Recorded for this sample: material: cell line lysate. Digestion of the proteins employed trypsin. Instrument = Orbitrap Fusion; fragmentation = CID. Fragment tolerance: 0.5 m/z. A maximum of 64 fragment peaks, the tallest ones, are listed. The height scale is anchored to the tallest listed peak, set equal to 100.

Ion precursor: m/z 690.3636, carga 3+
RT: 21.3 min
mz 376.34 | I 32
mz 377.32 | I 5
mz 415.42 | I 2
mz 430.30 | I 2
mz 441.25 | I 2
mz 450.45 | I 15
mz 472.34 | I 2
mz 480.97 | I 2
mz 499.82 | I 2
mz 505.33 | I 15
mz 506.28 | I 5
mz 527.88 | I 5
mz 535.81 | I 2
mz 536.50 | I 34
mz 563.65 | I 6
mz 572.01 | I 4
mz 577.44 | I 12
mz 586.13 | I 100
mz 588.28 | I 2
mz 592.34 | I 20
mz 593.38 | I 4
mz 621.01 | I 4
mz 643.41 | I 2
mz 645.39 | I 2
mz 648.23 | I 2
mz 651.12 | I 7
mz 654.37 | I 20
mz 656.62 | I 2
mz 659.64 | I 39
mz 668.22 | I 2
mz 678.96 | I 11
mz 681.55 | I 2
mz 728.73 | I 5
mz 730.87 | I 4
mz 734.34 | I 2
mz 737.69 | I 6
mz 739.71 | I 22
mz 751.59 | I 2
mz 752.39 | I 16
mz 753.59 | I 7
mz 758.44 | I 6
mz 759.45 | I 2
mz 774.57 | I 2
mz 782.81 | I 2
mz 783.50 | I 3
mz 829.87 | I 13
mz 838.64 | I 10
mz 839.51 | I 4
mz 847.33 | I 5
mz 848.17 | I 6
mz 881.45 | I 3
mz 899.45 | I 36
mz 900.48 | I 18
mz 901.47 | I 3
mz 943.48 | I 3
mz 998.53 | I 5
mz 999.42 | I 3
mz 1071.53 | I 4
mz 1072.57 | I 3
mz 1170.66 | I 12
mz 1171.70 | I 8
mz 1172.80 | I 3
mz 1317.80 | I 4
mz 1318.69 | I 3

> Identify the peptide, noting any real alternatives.
[+229.1629]-AEGTGLANQVFC[+57.0215]SEK[+229.1629]
Match confidence: confident, 99%
Next best: n/a

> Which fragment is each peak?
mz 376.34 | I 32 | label y1
mz 377.32 | I 5 | label y1 M+1
mz 415.42 | I 2 | label b7^2
mz 430.30 | I 2 | label b2
mz 441.25 | I 2 | label ?
mz 450.45 | I 15 | label y5^2
mz 472.34 | I 2 | label ?
mz 480.97 | I 2 | label ?
mz 499.82 | I 2 | label y6^2
mz 505.33 | I 15 | label y2
mz 506.28 | I 5 | label y2 M+1
mz 527.88 | I 5 | label ?
mz 535.81 | I 2 | label ?
mz 536.50 | I 34 | label b9^2
mz 563.65 | I 6 | label ?
mz 572.01 | I 4 | label ?
mz 577.44 | I 12 | label ?
mz 586.13 | I 100 | label b10^2
mz 588.28 | I 2 | label b4
mz 592.34 | I 20 | label y3
mz 593.38 | I 4 | label y3 M+1
mz 621.01 | I 4 | label y8^2
mz 643.41 | I 2 | label ?
mz 645.39 | I 2 | label b5
mz 648.23 | I 2 | label ?
mz 651.12 | I 7 | label ?
mz 654.37 | I 20 | label ?
mz 656.62 | I 2 | label ?
mz 659.64 | I 39 | label b11^2
mz 668.22 | I 2 | label ?
mz 678.96 | I 11 | label ?
mz 681.55 | I 2 | label ?
mz 728.73 | I 5 | label ?
mz 730.87 | I 4 | label ?
mz 734.34 | I 2 | label ?
mz 737.69 | I 6 | label ?
mz 739.71 | I 22 | label b12^2
mz 751.59 | I 2 | label ?
mz 752.39 | I 16 | label y4
mz 753.59 | I 7 | label ?
mz 758.44 | I 6 | label b6
mz 759.45 | I 2 | label b6 M+1
mz 774.57 | I 2 | label ?
mz 782.81 | I 2 | label ?
mz 783.50 | I 3 | label ?
mz 829.87 | I 13 | label ?
mz 838.64 | I 10 | label b14-18^2
mz 839.51 | I 4 | label ?
mz 847.33 | I 5 | label ?
mz 848.17 | I 6 | label ?
mz 881.45 | I 3 | label y5-18
mz 899.45 | I 36 | label y5
mz 900.48 | I 18 | label y5 M+1
mz 901.47 | I 3 | label ?
mz 943.48 | I 3 | label b8
mz 998.53 | I 5 | label y6
mz 999.42 | I 3 | label y6 M+1
mz 1071.53 | I 4 | label b9
mz 1072.57 | I 3 | label b9 M+1
mz 1170.66 | I 12 | label b10
mz 1171.70 | I 8 | label b10 M+1
mz 1172.80 | I 3 | label ?
mz 1317.80 | I 4 | label b11
mz 1318.69 | I 3 | label b11 M+1